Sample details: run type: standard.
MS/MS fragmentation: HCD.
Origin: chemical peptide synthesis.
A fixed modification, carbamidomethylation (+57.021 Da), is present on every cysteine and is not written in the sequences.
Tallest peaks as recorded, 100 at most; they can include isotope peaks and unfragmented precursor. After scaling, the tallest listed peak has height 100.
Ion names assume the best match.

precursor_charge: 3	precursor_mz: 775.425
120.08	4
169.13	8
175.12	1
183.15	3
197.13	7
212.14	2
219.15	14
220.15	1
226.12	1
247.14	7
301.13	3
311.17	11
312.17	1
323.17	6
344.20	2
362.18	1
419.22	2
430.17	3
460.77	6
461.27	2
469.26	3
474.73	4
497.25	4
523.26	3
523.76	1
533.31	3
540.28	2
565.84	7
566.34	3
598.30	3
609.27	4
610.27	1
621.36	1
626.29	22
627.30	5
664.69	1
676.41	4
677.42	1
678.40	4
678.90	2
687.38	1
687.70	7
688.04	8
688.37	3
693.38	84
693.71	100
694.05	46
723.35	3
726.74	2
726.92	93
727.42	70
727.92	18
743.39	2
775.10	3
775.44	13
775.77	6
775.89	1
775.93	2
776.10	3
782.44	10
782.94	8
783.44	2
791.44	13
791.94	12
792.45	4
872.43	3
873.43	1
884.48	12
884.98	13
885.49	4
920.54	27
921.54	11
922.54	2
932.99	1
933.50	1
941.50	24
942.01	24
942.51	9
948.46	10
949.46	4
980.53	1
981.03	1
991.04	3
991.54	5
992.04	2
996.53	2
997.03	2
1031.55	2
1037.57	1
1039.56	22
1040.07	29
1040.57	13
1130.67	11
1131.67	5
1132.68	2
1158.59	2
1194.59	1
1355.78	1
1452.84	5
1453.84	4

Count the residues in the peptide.
The peptide has 19 residues.

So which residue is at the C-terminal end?
That is arginine (R).

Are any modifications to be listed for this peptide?
Negative.

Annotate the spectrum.
* 120.08 = immonium F
* 169.13 = int. VP-CO
* 175.12 = y1
* 197.13 = int. VP
* 219.15 = a2
* 220.15 = a2 isotope
* 226.12 = int. PQ
* 247.14 = b2
* 301.13 = int. NW
* 311.17 = int. PVN
* 312.17 = int. PVN isotope
* 323.17 = int. PPQ
* 344.20 = b3
* 430.17 = int. NWE
* 460.77 = y7(2+)
* 461.27 = y7(2+) isotope
* 497.25 = int. PVNW
* 533.31 = int. PPQPL
* 540.28 = b5-NH3
* 565.84 = y9(2+)
* 566.34 = y9(2+) isotope
* 621.36 = y10-NH3(2+)
* 626.29 = int. PVNWE
* 627.30 = int. PVNWE isotope
* 676.41 = y5
* 677.42 = y5 isotope
* 678.40 = y11(2+)
* 678.90 = y11(2+) isotope
* 693.38 = y17(3+)
* 693.71 = y17(3+) isotope
* 694.05 = y17(3+) 2nd isotope
* 723.35 = int. PVNWEP
* 726.92 = y12(2+)
* 727.42 = y12(2+) isotope
* 727.92 = y12(2+) 2nd isotope
* 743.39 = b6
* 782.44 = y13-H2O(2+)
* 782.94 = y13-H2O(2+) isotope
* 783.44 = y13-H2O(2+) 2nd isotope
* 791.44 = y13(2+)
* 791.94 = y13(2+) isotope
* 792.45 = y13(2+) 2nd isotope
* 872.43 = b7
* 873.43 = b7 isotope
* 884.48 = y14(2+)
* 884.98 = y14(2+) isotope
* 885.49 = y14(2+) 2nd isotope
* 920.54 = y7
* 921.54 = y7 isotope
* 922.54 = y7 2nd isotope
* 932.99 = y15-NH3(2+)
* 933.50 = y15-NH3(2+) isotope
* 941.50 = y15(2+)
* 942.01 = y15(2+) isotope
* 942.51 = y15(2+) 2nd isotope
* 991.04 = y16(2+)
* 991.54 = y16(2+) isotope
* 992.04 = y16(2+) 2nd isotope
* 1039.56 = y17(2+)
* 1040.07 = y17(2+) isotope
* 1040.57 = y17(2+) 2nd isotope
* 1130.67 = y9
* 1131.67 = y9 isotope
* 1132.68 = y9 2nd isotope
* 1194.59 = b10
* 1355.78 = y11
* 1452.84 = y12
* 1453.84 = y12 isotope

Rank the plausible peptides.
FVPVNWEPPQPLPFPKYLR
Probability correct: 0.99